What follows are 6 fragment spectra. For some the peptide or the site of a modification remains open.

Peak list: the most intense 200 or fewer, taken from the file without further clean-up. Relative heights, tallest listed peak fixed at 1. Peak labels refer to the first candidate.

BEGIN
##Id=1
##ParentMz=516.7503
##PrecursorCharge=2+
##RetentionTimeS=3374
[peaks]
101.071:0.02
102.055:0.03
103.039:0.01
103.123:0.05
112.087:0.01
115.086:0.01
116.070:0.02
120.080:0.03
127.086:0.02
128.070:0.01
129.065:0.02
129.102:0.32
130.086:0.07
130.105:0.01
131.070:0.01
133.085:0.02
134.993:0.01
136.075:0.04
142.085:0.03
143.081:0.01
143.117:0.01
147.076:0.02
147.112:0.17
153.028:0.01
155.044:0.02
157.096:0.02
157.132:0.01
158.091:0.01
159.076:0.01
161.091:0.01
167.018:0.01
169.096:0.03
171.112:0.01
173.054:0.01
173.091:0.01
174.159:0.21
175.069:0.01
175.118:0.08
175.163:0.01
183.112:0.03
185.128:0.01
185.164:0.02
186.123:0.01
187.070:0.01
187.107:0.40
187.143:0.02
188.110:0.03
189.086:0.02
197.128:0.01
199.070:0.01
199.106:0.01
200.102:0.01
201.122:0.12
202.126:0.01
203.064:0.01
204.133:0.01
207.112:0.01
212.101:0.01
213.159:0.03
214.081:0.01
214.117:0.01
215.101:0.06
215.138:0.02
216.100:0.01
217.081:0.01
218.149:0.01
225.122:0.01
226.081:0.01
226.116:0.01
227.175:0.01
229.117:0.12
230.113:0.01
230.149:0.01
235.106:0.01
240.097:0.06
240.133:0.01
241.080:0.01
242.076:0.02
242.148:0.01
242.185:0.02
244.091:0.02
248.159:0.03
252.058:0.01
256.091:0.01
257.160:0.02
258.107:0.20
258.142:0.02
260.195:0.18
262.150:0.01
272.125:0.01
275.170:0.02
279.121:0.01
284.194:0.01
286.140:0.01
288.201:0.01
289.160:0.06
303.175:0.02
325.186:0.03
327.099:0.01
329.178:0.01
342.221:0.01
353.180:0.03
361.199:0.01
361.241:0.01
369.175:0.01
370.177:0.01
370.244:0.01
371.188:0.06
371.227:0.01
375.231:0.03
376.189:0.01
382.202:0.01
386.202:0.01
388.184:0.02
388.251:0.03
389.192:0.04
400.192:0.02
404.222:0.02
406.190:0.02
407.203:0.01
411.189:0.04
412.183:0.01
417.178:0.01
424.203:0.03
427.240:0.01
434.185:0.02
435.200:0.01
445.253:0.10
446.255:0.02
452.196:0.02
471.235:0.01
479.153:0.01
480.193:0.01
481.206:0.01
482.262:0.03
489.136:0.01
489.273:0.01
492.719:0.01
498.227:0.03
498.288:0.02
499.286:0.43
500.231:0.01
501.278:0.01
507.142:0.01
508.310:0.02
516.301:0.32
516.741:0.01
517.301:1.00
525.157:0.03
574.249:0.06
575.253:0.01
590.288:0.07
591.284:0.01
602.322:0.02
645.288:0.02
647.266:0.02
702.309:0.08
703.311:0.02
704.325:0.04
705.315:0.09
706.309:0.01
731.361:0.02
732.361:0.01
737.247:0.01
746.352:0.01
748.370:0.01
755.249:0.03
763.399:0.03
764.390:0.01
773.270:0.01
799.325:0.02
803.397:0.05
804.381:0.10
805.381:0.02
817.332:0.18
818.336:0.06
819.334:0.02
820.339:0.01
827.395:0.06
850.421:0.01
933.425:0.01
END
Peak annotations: 101.071: Imm-Q; 102.055: Imm-E; 112.087: Imm-R-NH3; 158.091: y1-NH3; 175.118: y1; 201.122: a2; 202.126: a2 iso1; 229.117: b2; 303.175: y2; 404.222: y3; 500.231: b5; 590.288: y5; 705.315: y6; 804.381: y7; 805.381: y7 iso1; 933.425: y8
Best hit: VEVN(+0.98)GETQR
Est. probability: 0.80

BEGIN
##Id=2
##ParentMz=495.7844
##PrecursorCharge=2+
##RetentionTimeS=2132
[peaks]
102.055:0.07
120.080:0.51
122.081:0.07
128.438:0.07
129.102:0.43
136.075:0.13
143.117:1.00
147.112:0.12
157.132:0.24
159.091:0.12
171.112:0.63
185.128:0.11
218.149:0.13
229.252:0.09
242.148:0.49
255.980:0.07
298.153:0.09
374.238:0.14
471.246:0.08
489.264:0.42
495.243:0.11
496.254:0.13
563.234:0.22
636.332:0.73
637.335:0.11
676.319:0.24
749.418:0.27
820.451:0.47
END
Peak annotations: 120.080: Imm-F; 129.102: y1-H2O; 143.117: a2; 147.112: y1; 157.132: internal-IA-CO; 171.112: b2; 185.128: internal-IA; 218.149: y2; 242.148: b3; 374.238: y4; 489.264: y5; 636.332: y6; 637.335: y6 iso1; 749.418: y7; 820.451: y8
Best hit: GIALFN(+0.98)GVAK
Est. probability: 0.99
Mods: deamidation on N6 | Formula: C46H75N11O13 | Monoisotopic mass: 989.5546 Da | Precursor error: -0.3 ppm | Organism: Vibrio cholerae | Residues the ladder does not order: G1-I2, G7-V8

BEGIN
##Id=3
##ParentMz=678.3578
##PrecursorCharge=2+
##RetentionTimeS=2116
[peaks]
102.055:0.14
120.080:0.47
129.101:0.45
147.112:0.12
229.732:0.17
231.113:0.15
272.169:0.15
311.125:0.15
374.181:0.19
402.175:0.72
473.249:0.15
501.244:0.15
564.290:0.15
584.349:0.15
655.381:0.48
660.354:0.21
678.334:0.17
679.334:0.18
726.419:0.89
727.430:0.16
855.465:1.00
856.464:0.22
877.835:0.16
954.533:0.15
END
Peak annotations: 102.055: Imm-E; 120.080: Imm-F; 231.113: b2; 272.169: y2; 374.181: a4; 402.175: b4; 473.249: a5; 501.244: b5; 584.349: y5; 655.381: y6; 726.419: y7; 855.465: y8; 856.464: y8 iso1; 954.533: y9
Best hit: (+26.02)-FGGNVEAAAQLPR
Est. probability: 0.90
Mods: an acetaldehyde adduct on the N-terminus | Monoisotopic mass: 1354.6993 Da | Precursor error: +1.3 ppm | Organism: Vibrio cholerae | Residues the ladder does not order: F1-G2, G3-N4, A9-L11, P12-R13

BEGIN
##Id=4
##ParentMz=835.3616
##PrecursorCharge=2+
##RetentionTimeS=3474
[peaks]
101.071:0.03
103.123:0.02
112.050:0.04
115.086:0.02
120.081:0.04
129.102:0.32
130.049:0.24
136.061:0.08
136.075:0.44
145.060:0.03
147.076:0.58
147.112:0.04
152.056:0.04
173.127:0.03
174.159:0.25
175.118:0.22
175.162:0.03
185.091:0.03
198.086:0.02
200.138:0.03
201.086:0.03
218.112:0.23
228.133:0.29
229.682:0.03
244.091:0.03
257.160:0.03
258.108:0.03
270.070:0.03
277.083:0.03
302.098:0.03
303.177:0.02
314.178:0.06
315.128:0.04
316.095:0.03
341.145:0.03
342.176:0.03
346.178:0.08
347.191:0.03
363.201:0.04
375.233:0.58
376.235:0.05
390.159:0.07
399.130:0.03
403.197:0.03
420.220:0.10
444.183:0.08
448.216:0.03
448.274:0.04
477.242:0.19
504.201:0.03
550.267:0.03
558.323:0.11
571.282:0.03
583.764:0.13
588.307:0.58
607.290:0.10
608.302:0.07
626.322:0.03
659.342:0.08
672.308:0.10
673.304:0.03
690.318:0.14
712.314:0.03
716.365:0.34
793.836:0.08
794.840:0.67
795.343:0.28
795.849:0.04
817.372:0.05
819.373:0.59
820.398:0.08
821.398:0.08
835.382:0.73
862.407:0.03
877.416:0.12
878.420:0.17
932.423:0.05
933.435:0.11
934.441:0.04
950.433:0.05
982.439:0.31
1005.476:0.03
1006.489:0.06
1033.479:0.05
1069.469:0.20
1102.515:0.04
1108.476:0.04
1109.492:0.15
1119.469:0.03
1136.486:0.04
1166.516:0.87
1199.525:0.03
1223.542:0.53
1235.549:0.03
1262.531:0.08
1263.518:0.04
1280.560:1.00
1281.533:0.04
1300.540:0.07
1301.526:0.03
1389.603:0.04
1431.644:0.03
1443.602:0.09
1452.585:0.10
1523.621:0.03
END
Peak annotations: 101.071: Imm-Q; 130.049: y1-NH3; 136.075: Imm-Y; 147.076: y1; 201.086: y2-NH3; 218.112: y2; 244.091: internal-N(+0.98)GA; 258.108: y3-NH3; 316.095: b3-H2O; 390.159: y4; 504.201: y5; 583.764: b10++; 626.322: b6-CH4SO; 672.308: b6-H2O; 690.318: b6; 932.423: b8-H2O; 950.433: b8; 1033.479: b9-H2O; 1102.515: b10-CH4SO; 1119.469: y10-NH3; 1136.486: y10; 1166.516: b10; 1235.549: y11; 1262.531: b11-H2O; 1263.518: b11-NH3; 1280.560: b11; 1452.585: b13; 1523.621: b14
Best hit: EGM(+15.99)TVRPYTDNN(+0.98)GAQ
Est. probability: 0.95
Mods: oxidation on M3 and deamidation on N12 | Formula: C67H104N20O28S | Monoisotopic mass: 1668.7050 Da | Precursor error: +2.2 ppm | Organism: Vibrio cholerae | Residues the ladder does not order: E1-T4, P7-Y8, T9-D10, N12-G13

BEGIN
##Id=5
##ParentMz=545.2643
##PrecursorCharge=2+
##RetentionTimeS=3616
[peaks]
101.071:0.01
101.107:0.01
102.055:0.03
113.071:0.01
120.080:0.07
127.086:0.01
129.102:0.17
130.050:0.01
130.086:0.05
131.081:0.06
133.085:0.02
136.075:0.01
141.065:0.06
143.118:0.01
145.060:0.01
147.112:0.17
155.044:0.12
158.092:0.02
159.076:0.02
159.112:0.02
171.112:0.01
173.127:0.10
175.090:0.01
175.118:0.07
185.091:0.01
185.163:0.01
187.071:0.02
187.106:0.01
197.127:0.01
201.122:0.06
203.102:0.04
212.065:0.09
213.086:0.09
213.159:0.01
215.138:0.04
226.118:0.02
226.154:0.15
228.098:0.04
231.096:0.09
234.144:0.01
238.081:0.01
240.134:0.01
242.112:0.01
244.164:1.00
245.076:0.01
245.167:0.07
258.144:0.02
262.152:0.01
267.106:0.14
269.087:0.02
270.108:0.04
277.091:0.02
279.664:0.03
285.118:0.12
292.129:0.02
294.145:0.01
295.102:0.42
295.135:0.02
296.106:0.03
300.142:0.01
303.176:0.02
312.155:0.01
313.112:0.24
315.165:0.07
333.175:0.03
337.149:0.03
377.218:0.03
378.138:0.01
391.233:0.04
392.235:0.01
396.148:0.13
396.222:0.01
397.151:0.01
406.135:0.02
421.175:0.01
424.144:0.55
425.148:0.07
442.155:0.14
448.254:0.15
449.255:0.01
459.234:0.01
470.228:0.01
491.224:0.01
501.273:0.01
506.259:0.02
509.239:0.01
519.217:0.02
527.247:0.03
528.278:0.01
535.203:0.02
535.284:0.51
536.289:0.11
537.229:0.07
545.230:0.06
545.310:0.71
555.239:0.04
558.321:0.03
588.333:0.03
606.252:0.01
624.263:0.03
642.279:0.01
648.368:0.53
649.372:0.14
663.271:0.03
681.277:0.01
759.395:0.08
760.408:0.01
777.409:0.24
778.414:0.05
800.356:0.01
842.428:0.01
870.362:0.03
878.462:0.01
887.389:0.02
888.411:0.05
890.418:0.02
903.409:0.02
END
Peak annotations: 101.107: Imm-K; 102.055: Imm-E; 120.080: Imm-F; 129.102: y1-H2O; 130.086: y1-NH3; 131.081: internal-GT-CO; 141.065: internal-GT-H2O; 145.060: internal-SG; 147.112: y1; 155.044: b2; 159.076: internal-GT; 173.127: internal-LS-CO; 201.122: internal-LS; 203.102: internal-TE-CO; 212.065: b3; 213.086: internal-TE-H2O; 226.154: y2-H2O; 231.096: internal-TE; 240.134: internal-LSG-H2O; 244.164: y2; 245.167: y2 iso1; 258.144: internal-LSG; 285.118: a4; 292.129: internal-SGF; 295.102: b4-H2O; 296.106: b4-H2O iso1; 313.112: b4; 391.233: y3; 392.235: y3 iso1; 424.144: b5-H2O; 425.148: b5-H2O iso1; 442.155: b5; 448.254: y4; 449.255: y4 iso1; 459.234: y9-H2O++; 527.247: a6; 535.284: y5; 536.289: y5 iso1; 537.229: b6-H2O; 555.239: b6; 624.263: b7-H2O; 648.368: y6; 649.372: y6 iso1; 681.277: b8-H2O; 759.395: y7-H2O; 777.409: y7; 778.414: y7 iso1; 878.462: y8
Best hit: GN(-17.03)GTELSGFPK
Est. probability: 0.75

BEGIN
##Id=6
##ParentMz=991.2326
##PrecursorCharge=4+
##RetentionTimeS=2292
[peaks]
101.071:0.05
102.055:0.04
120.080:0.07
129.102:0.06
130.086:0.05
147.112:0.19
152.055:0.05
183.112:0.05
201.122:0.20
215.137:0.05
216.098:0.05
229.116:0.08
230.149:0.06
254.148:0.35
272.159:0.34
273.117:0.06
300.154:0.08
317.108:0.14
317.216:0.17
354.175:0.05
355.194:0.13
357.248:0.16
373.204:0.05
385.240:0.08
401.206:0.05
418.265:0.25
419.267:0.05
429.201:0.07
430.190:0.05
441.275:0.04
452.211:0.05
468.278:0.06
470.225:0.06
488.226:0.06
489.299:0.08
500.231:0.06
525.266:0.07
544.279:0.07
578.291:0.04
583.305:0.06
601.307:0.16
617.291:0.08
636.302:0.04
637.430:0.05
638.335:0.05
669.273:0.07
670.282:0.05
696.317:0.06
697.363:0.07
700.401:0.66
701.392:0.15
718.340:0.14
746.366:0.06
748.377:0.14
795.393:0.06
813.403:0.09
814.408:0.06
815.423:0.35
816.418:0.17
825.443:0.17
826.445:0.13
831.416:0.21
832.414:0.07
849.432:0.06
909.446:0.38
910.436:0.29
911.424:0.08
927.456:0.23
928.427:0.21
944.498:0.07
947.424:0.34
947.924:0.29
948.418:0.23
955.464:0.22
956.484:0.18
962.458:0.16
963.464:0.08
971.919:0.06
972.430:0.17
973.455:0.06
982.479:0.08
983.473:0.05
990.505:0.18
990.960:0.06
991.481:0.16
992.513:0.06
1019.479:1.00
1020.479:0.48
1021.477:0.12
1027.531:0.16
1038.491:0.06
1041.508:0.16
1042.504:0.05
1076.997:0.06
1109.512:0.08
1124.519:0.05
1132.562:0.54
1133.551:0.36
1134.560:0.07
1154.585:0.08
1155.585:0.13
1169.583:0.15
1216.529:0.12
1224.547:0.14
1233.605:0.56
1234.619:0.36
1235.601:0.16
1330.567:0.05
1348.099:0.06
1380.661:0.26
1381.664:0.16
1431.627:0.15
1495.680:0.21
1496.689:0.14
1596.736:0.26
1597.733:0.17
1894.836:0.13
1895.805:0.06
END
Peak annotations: 101.071: Imm-Q; 102.055: Imm-E; 120.080: Imm-F; 129.102: y1-H2O; 130.086: y1-NH3; 147.112: y1; 254.148: internal-GVP; 272.159: a3; 273.117: internal-NTG; 300.154: b3; 317.108: internal-SGGD; 355.194: internal-TGVP; 429.201: b4; 500.231: b5; 697.363: y6; 909.446: y8; 910.436: b10-H2O; 911.424: b10-NH3; 928.427: b10; 947.424: y17++; 947.924: y17++ iso1; 948.418: y17++ iso2; 1038.491: y9; 1041.508: b11; 1042.504: b11 iso1; 1109.512: y10; 1124.519: y21-NH3++; 1154.585: b12; 1155.585: b12 iso1; 1224.547: y11
Best hit: ADIEAQGGSVLLLSGGDINTGVPESDLQDAEPDFKGMSK picked at isotope +1
Est. probability: 0.80
Other contenders: ADIEAQGGSVLLLSGGDIN(+0.98)TGVPESDLQDAEPDFKGMSK (confidence 0.05)
The extra dalton could be deamidation or an isotope peak.
Organism: Vibrio cholerae

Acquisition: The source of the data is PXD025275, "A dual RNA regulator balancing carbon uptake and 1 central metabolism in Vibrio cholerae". The biological source of the sample is Vibrio cholerae O1 biovar El Tor str. N16961. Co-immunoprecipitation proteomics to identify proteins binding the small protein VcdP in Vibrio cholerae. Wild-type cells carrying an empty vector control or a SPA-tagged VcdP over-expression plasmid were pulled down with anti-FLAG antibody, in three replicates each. Anti-FLAG co-immunoprecipitation from mid-log LB cultures; SP3 cleanup, reduction, alkylation, trypsin digestion; nanoLC on Acclaim PepMap C18 (50 cm) coupled to Q Exactive Plus; Proteome Discoverer SequestHT search. Recorded for this sample: material: cell lysate immunoprecipitate; genotype: wild type with SPA-tagged vcdP over-expression plasmid; treatment: anti-FLAG pull-down; medium: LB; time: mid-log phase. For digestion, trypsin was used. MS/MS on Q Exactive Plus, fragmentation by HCD.